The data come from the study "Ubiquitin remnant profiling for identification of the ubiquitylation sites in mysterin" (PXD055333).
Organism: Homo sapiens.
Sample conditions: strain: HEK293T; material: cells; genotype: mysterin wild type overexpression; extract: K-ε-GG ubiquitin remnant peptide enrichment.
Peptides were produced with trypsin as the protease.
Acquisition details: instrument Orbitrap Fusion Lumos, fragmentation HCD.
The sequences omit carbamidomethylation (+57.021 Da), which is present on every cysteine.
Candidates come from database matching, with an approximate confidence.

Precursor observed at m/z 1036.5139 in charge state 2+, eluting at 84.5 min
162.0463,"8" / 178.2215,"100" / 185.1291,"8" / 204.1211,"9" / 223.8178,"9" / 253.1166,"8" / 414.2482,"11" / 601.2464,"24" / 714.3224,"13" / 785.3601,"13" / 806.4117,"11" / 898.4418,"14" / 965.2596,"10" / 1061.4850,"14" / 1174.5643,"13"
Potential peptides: {"ALDEGDIALLK[GG]TYGQSTY": "90%"}
Formula: C91H142N22O33 | Calculated monoisotopic mass: 2071.0110 Da | Precursor error: +1.1 ppm | Share of listed intensity explained: 37% | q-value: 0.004 | Source protein: 26S proteasome regulatory subunit 7 (PSMC2, P35998) | Protein positions: 24-41 | Observed mass: 2071.013 Da
Assigned peaks:
  185.1291 b2
  601.2464 b6
  714.3224 b7
  785.3601 b8
  898.4418 b9
  1061.4850 y8
  1174.5643 y9